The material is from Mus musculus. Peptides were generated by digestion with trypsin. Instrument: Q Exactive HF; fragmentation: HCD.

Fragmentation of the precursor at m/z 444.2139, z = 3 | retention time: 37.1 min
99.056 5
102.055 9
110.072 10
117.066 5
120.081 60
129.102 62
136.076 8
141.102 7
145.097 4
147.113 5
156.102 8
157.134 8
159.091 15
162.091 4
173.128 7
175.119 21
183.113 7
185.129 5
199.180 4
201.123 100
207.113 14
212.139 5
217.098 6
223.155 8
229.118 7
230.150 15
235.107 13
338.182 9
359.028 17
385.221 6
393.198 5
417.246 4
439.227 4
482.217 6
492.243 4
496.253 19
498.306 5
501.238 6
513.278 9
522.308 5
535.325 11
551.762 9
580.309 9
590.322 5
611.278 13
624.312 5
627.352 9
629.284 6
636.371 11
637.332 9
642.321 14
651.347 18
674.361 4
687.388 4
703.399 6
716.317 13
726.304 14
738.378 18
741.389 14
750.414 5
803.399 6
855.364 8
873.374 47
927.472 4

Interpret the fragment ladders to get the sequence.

With a charge of 3+, the precursor at m/z 444.2139 amounts to 1329.620 Da as a neutral molecule.

y series, read from the C-terminus, beginning at water plus a proton (19.018):
y1 175.119: +156.101 = R
y2 338.182: +163.063 = Y
y3 439.227: +101.045 = T
y4 496.253: +57.026 = G
y5 611.278: +115.025 = D
y6 726.304: +115.026 = D
y7 873.374: +147.070 = F
The last y ion falls 457.25 short of MH+, which corresponds to an unassigned stretch

That gives <457.25>FDDGTYR; these steps do not settle the rest.

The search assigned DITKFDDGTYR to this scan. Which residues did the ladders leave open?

457.25: DITK, 457.254 by calculation
Total: 1329.620 Da calculated, 1329.620 Da from the precursor.

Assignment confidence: very strong
Fragment assignments:
- a2, 201.123
- F immonium, 120.081
- y7, 873.374
- y1, 175.119
- y4, 496.253
- internal TK, 230.150
- y6, 726.304
- y5, 611.278
- y2, 338.182
- y9 2+, 551.762
- Y immonium, 136.076
- y7-H2O, 855.364
- b2, 229.118
- y8 2+, 501.238
- internal TK-H2O, 212.139
- internal TKFD, 492.243
- y3, 439.227
Probably co-isolated: GSDFWVEAGHTK, 3+, precursor 445.21. Ions: y1 147.113, y3 385.221, y5 513.278, y6 642.321, y7 741.389, y8 927.472